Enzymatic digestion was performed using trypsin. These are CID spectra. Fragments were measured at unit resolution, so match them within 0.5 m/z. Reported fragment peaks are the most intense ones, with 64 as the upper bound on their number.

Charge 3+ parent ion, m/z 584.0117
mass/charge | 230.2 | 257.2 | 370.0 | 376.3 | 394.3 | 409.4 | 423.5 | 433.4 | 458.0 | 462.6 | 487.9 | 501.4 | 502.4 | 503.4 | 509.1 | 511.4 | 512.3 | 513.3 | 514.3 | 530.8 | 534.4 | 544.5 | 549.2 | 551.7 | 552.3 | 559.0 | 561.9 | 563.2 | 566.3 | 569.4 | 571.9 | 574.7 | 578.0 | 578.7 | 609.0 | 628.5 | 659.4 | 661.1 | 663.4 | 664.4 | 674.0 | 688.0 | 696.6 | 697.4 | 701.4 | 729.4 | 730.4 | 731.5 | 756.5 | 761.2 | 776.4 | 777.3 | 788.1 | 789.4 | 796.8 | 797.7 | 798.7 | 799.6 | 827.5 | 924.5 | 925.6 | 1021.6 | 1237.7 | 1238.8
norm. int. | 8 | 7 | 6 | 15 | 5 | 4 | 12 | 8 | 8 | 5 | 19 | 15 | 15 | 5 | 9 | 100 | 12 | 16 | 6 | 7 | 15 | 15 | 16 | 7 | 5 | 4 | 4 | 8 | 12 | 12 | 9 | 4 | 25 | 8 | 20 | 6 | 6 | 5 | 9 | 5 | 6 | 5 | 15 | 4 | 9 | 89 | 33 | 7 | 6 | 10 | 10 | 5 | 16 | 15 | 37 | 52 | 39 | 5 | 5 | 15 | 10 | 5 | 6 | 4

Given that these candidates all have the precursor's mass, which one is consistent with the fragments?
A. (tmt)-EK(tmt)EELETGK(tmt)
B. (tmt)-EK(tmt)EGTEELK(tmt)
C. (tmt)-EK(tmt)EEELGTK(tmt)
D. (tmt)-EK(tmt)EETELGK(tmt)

Which one? A, (tmt)-EK(tmt)EELETGK(tmt).

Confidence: 99%
Fragment annotation:
  376.3 y1
  423.5 b3^2+
  433.4 y2
  487.9 b4^2+
  534.4 y3
  544.5 b5^2+
  578.0 p-H2O^3+
  609.0 b6^2+
  659.4 b7^2+
  663.4 y4
  664.4 y4 iso1
  696.6 y8^2+
  776.4 y5
  777.3 y5 iso1
  827.5 b3-H2O